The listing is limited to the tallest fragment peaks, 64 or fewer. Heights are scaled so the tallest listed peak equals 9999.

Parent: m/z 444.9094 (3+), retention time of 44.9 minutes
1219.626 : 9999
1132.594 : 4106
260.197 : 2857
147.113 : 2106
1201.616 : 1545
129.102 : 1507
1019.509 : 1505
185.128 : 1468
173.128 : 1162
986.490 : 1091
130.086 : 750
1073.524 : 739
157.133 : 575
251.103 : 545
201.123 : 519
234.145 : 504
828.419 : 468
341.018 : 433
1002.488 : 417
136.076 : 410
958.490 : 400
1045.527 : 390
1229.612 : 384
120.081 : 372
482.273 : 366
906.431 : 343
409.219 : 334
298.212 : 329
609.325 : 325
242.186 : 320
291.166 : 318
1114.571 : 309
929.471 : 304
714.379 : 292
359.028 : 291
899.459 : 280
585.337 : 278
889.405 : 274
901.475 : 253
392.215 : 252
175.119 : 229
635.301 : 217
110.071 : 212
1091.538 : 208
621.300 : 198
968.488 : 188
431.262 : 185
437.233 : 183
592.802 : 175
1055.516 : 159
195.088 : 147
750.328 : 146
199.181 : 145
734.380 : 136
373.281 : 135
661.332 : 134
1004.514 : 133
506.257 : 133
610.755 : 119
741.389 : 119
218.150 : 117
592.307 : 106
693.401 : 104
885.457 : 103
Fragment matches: 147.113 (y1 +K); 234.145 (y2 +S); 291.166 (y3 +G); 392.215 (y4 +T); 506.257 (y5 +N); 635.301 (y6 +E); 750.328 (y7 +D); 906.431 (y8 +R); 1019.509 (y9 +I); 1132.594 (y10 +L); 1219.626 (y11 +S); 201.123 (b2 +LS); 129.102 (y1-H2O); 130.086 (y1-NH3); 889.405 (y8-NH3); 1002.488 (y9-NH3); 1201.616 (y11-H2O); 173.128 (a2)
Plausible peptides:
1. LSLIRDENTGSK | very strong
Modified residues: none
Monoisotopic mass: 1331.7045 Da
Explained intensity: 60%
Bond coverage: 11 of 11
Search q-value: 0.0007
Neutral mass: 1331.706 Da
Apparently also in the isolation window: RIPDFSR (2+), giving 175.119 (y1); 409.219 (y3); 482.273 (b4); 621.300 (y5); 734.380 (y6)

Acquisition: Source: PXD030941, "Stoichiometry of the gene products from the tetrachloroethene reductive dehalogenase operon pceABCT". Digested with trypsin. The instrument was Orbitrap Exploris 480.